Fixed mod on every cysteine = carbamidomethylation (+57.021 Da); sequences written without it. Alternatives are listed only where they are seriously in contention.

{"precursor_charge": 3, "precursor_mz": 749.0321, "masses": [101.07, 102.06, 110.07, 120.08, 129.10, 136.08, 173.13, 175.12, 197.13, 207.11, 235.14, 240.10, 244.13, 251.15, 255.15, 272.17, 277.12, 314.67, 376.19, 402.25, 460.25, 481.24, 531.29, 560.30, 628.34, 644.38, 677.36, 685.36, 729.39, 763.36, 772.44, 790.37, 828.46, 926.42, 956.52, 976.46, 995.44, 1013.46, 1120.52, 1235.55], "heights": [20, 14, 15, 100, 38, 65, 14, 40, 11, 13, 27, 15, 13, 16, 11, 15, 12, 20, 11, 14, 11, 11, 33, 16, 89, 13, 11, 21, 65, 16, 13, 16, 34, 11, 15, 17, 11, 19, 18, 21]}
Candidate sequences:
1) KVFSDADYSFEQVTPENLR (secure, 99%)
Mods: none; Molecular formula: C100H149N25O34; Intensity explained: 63%; Cleavages seen: 10 of 18; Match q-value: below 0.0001; Protein's organism: Neurospora crassa; Residues the ladder does not order: K1-D7, F10-E11, N17-L18
Peak labels:
175.12 → y1
402.25 → y3
531.29 → y4
628.34 → y5
314.67 → y5^2
729.39 → y6
828.46 → y7
956.52 → y8
763.36 → b7
926.42 → b8
1013.46 → b9
790.37 → y13-H2O^2
995.44 → b9-H2O
277.12 → internal FE
101.07 → Q immonium
102.06 → E immonium
120.08 → F immonium
136.08 → Y immonium

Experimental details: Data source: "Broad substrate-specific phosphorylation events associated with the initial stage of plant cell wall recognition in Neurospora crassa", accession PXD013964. Taxonomy: Neurospora crassa. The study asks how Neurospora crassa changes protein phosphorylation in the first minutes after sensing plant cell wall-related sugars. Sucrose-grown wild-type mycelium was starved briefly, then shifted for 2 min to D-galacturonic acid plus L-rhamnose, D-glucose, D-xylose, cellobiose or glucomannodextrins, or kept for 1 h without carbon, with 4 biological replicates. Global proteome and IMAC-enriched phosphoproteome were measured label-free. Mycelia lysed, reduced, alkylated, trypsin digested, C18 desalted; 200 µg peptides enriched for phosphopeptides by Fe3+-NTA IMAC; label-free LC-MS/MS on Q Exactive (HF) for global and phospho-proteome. Sample conditions: strain: FGSC 2489; genotype: wild type; medium: Vogel's salts, pre-grown on 2% sucrose; treatment: cellobiose; dose: 0.5%; time: 2 minute. Proteins were subjected to digestion with trypsin.